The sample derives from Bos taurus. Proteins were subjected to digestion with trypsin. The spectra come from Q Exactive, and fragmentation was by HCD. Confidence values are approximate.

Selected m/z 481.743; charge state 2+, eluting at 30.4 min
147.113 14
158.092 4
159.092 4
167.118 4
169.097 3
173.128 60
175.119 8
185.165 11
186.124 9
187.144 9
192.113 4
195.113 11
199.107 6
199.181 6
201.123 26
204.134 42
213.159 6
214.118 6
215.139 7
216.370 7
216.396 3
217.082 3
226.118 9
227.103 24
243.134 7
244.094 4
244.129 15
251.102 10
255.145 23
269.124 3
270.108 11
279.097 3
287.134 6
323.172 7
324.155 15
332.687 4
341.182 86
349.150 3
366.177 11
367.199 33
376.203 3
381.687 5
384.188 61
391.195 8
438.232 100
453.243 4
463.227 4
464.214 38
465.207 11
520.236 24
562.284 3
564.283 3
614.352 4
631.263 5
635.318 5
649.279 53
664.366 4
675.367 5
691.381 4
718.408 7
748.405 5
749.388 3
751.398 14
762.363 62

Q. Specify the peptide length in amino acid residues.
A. Residue count: 8.

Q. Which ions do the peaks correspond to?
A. 175.119 y1; 391.195 y3; 520.236 y4; 649.279 y5; 762.363 y6; 381.687 y6++; 438.232 y7++; 201.123 b2; 158.092 y1-NH3; 287.134 y2-NH3; 631.263 y5-H2O; 173.128 a2

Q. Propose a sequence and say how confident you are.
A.
  SLIEESER: confident

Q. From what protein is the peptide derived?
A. Basement membrane-specific heparan sulfate proteoglycan core protein (LAMA1, F1MEG3), residues 1915 to 1922.

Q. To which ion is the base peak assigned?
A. m/z 438.232 is labelled y7++, which refers to the last 7 residues (LIEESER), charge 2+.